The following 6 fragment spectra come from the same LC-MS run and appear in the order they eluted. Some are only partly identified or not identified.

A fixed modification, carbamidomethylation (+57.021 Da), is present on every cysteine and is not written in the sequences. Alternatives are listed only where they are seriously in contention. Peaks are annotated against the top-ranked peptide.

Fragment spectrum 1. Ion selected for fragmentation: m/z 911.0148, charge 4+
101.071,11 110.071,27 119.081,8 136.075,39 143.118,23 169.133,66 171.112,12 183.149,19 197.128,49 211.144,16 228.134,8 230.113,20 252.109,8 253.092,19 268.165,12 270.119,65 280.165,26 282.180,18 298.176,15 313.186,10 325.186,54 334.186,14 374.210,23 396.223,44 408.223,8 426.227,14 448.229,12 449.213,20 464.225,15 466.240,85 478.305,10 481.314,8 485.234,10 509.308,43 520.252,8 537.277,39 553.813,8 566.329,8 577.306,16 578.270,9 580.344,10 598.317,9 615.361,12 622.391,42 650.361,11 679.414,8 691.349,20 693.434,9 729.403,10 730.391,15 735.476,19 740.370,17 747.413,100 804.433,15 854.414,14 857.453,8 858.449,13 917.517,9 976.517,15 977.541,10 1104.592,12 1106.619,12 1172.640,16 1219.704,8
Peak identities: 270.12 (y2 +HN) | 466.24 (y4 +PV) | 537.28 (y5 +A) | 650.36 (y6 +L) | 747.41 (y7 +P) | 374.21 (y7²⁺) | 976.52 (y9 +TQ) | 1172.64 (y11 +PV) | 857.45 (y15²⁺) | 171.11 (b2 +AV) | 268.17 (b3 +P) | 566.33 (b6 +VQA) | 679.41 (b7 +L) | 252.11 (y2-H2O) | 253.09 (y2-NH3) | 448.23 (y4-H2O) | 449.21 (y4-NH3) | 520.25 (y5-NH3) | 730.39 (y7-NH3) | 858.45 (y8-NH3) | 143.12 (a2) | 169.13 (int VP-CO) | 183.15 (int PL-CO) | 197.13 (int VP) | 211.14 (int PL) | 228.13 (int VQ) | 230.11 (int TQ) | 280.17 (int PVT-H2O) | 282.18 (int PLA) | 298.18 (int PVT) | 313.19 (int QAL) | 325.19 (int PVQ) | 334.19 (int PVH) | 396.22 (int PVQA) | 464.23 (int PTHQ) | 478.31 (int PLAPV) | 485.23 (int LNQE) | 509.31 (int PVQAL) | 577.31 (int PTHQI) | 615.36 (int PLAPVH) | 622.39 (int PVQALL) | 740.37 (int PTHQIY) | 101.07 (immonium Q) | 110.07 (immonium H) | 136.08 (immonium Y)
ID: AVPVQALLLNQELLLNPTHQIYPVTQPLAPVHN
Match confidence: 0.90
PTMs: none | Error: +4.4 ppm | Explained intensity: 84% | Bond coverage: 12 of 32 | Order not fixed by the main ion series: A1-V2, V4-A6, L8-T18, H19-Y22, P23-V24, T25-Q26, P30-V31, H32-N33

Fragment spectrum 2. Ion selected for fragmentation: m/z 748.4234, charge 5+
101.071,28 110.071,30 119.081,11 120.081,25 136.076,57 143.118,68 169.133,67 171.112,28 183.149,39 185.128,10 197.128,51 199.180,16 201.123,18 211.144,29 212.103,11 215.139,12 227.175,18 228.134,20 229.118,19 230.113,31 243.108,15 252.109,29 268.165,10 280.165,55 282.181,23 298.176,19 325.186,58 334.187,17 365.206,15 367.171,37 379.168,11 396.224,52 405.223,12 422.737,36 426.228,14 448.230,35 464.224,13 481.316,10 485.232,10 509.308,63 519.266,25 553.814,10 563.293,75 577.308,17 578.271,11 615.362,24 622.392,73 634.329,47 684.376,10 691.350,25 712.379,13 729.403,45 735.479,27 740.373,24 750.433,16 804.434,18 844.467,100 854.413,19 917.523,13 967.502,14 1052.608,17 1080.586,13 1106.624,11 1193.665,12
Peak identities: 230.11 (y2 +NP) | 367.17 (y3 +H) | 563.29 (y5 +PV) | 634.33 (y6 +A) | 844.47 (y8 +PL) | 422.74 (y8²⁺) | 171.11 (b2 +AV) | 268.17 (b3 +P) | 212.10 (y2-H2O) | 448.23 (y4-H2O) | 143.12 (a2) | 280.17 (int PVT-H2O) | 282.18 (int PLA) | 298.18 (int PVT) | 325.19 (int PVQ) | 334.19 (int PVH) | 396.22 (int PVQA) | 405.22 (int APVH) | 464.22 (int PTHQ) | 485.23 (int LNQE) | 509.31 (int PVQAL) | 577.31 (int PTHQI) | 615.36 (int PLAPVH) | 622.39 (int PVQALL) | 740.37 (int PTHQIY) | 101.07 (immonium Q) | 110.07 (immonium H) | 136.08 (immonium Y)
ID: AVPVQALLLNQELLLNPTHQIYPVTQPLAPVHNP
Match confidence: 0.60

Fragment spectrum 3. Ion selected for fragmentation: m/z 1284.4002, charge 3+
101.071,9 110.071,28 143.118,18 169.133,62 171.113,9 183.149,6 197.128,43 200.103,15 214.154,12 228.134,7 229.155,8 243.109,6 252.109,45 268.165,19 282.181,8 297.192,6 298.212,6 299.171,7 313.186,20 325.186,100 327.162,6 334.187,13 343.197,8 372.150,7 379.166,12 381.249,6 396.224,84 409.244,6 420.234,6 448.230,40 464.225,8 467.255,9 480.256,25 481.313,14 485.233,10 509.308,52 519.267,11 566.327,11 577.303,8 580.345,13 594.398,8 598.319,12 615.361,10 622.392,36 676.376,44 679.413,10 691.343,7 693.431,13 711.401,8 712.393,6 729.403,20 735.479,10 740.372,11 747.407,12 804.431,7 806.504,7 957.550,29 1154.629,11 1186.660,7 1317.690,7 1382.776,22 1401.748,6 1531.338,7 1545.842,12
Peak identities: 229.16 (y2 +PI) | 343.20 (y3 +N) | 480.26 (y4 +H) | 676.38 (y6 +PV) | 747.41 (y7 +A) | 957.55 (y9 +PL) | 1186.66 (y11 +TQ) | 1382.78 (y13 +PV) | 1545.84 (y14 +Y) | 171.11 (b2 +AV) | 268.17 (b3 +P) | 566.33 (b6 +VQA) | 679.41 (b7 +L) | 325.19 (y3-H2O) | 143.12 (a2) | 282.18 (int PLA) | 298.21 (int ALL) | 299.17 (int VQA) | 313.19 (int QAL) | 334.19 (int PVH) | 372.15 (int NQE) | 381.25 (int LAPV) | 396.22 (int PVQA) | 448.23 (int PVHN) | 464.23 (int PTHQ) | 485.23 (int LNQE) | 509.31 (int PVQAL) | 615.36 (int PLAPVH) | 622.39 (int PVQALL) | 740.37 (int PTHQIY) | 101.07 (immonium Q) | 110.07 (immonium H)
ID: AVPVQALLLNQELLLNPTHQIYPVTQPLAPVHNPI
Match confidence: 0.90
PTMs: none | Error: +7.2 ppm | Explained intensity: 62% | Bond coverage: 13 of 34 | Order not fixed by the main ion series: A1-V2, V4-A6, L8-I21, P23-V24, T25-Q26, P27-L28, P30-V31, P34-I35

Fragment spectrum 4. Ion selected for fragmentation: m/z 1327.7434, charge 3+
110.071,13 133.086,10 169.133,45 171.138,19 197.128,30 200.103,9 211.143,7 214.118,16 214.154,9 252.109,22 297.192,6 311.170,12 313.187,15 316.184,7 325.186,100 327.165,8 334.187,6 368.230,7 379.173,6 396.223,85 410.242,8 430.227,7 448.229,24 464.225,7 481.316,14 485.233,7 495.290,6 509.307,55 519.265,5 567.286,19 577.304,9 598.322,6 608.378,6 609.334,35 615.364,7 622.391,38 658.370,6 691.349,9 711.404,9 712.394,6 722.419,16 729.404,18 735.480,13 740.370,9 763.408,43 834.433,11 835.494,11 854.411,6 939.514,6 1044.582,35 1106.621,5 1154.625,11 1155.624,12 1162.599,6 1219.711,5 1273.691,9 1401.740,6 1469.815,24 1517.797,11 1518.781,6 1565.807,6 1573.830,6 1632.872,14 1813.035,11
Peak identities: 316.18 (y3 +PIS) | 430.23 (y4 +N) | 567.29 (y5 +H) | 763.41 (y7 +PV) | 834.43 (y8 +A) | 1044.58 (y10 +PL) | 1273.69 (y12 +TQ) | 1469.82 (y14 +PV) | 1632.87 (y15 +Y) | 1573.83 (y28²⁺) | 214.12 (b2 +[Carbamyl]-AV) | 311.17 (b3 +P) | 410.24 (b4 +V) | 609.33 (b6 +QA) | 722.42 (b7 +L) | 835.49 (b8 +L) | 1154.63 (y11-H2O) | 1155.62 (y11-NH3) | 313.19 (int QAL) | 325.19 (int PVQ) | 327.17 (int TQP) | 334.19 (int PVH) | 396.22 (int PVQA) | 448.23 (int PVHN) | 464.23 (int PTHQ) | 485.23 (int LNQE) | 509.31 (int PVQAL) | 577.30 (int PTHQI) | 615.36 (int PLAPVH) | 622.39 (int PVQALL) | 658.37 (int PVHNPI) | 740.37 (int PTHQIY) | 110.07 (immonium H)
ID: [Carbamyl]-AVPVQALLLNQELLLNPTHQIYPVTQPLAPVHNPIS
Match confidence: 0.90
PTMs: carbamylation on the N-terminus | Error: +4.9 ppm | Explained intensity: 68% | Bond coverage: 15 of 35 | Order not fixed by the main ion series: A1-V2, Q5-A6, L9-I21, P23-V24, T25-Q26, P27-L28, P30-V31, P34-S36

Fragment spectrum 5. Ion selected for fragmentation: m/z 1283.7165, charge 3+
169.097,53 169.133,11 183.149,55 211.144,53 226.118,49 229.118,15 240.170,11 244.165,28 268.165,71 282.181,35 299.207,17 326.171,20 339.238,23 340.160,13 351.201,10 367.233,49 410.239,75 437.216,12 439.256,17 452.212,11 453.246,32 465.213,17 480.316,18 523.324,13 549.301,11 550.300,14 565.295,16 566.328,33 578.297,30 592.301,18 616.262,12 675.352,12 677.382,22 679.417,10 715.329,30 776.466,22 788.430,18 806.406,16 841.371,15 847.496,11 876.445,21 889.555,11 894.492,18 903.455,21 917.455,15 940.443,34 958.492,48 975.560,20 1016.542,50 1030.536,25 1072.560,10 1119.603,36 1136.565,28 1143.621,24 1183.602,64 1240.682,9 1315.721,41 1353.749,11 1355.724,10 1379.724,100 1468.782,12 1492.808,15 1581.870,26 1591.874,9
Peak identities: 244.17 (y2 +PK) | 958.49 (y8) | 1183.60 (y10 +PQ) | 592.30 (y10²⁺) | 1379.72 (y12 +PV) | 1492.81 (y13 +L) | 1591.87 (y14 +V) | 229.12 (b2 +VE) | 326.17 (b3 +P) | 439.26 (b4 +I) | 903.46 (b8) | 1016.54 (b9 +L) | 1468.78 (b13) | 1581.87 (b14 +L) | 894.49 (y8-CH4SO) | 1119.60 (y10-CH4SO) | 1315.72 (y12-CH4SO) | 268.17 (int PAV) | 282.18 (int PLA) | 340.16 (int PQN) | 367.23 (int PAVV) | 410.24 (int PLAQ) | 452.21 (int PQPE) | 453.25 (int LPQN) | 465.21 (int PYGF) | 480.32 (int PAVVL) | 565.30 (int PQPEI) | 566.33 (int PQNIL) | 578.30 (int PYGFL) | 616.26 (int PEIM[Oxidation]E) | 675.35 (int PIPYGF) | 715.33 (int PEIM[Oxidation]EV)
ID: VEPIPYGFLPQNILPLAQPAVVLPVPQPEIM[Oxidation]EVPK
Match confidence: 0.90
PTMs: oxidation on M31 | Error: +1.9 ppm | Explained intensity: 60% | Bond coverage: 13 of 34 | Order not fixed by the main ion series: V1-E2, P5-F8, P10-I13, P15-V21, P24-V25, P26-Q27, P28-V33, P34-K35

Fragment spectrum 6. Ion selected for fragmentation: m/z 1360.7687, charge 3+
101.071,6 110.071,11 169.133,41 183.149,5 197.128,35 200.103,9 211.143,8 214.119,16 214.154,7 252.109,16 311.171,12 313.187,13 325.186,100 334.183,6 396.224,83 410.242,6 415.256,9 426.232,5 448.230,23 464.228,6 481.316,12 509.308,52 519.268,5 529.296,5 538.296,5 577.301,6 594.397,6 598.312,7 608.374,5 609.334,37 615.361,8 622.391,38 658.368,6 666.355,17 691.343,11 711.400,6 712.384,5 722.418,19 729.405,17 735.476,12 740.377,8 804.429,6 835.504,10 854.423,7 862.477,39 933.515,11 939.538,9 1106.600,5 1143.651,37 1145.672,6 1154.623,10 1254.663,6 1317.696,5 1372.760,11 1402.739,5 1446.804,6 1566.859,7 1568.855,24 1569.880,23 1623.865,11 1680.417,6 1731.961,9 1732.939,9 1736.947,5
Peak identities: 415.26 (y4) | 529.30 (y5 +N) | 666.36 (y6 +H) | 862.48 (y8 +PV) | 933.52 (y9 +A) | 1143.65 (y11 +PL) | 1372.76 (y13 +TQ) | 1731.96 (y16 +YPV) | 1154.62 (y21²⁺) | 1566.86 (y28²⁺) | 214.12 (b2 +[Carbamyl]-AV) | 311.17 (b3 +P) | 410.24 (b4 +V) | 538.30 (b5 +Q) | 609.33 (b6 +A) | 722.42 (b7 +L) | 835.50 (b8 +L) | 313.19 (int QAL) | 325.19 (int PVQ) | 396.22 (int PVQA) | 426.23 (int LNPT) | 448.23 (int PVHN) | 464.23 (int PTHQ) | 509.31 (int PVQAL) | 615.36 (int PLAPVH) | 622.39 (int PVQALL) | 658.37 (int PVHNPI) | 740.38 (int PTHQIY) | 101.07 (immonium Q) | 110.07 (immonium H)
ID: [Carbamyl]-AVPVQALLLNQELLLNPTHQIYPVTQPLAPVHNPISV
Match confidence: 0.99
PTMs: carbamylation on the N-terminus | Error: +6.6 ppm | Explained intensity: 64% | Bond coverage: 17 of 36 | Order not fixed by the main ion series: A1-V2, N10-N16, P17-I21, Y22-V24, T25-Q26, P27-L28, P30-V31, P34-V37

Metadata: Source organism: Homo sapiens. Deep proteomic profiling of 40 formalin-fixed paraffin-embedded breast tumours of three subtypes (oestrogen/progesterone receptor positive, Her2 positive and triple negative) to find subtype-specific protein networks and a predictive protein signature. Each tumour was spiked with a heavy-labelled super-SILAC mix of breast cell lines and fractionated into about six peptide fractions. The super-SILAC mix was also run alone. Fragmentation was carried out by HCD.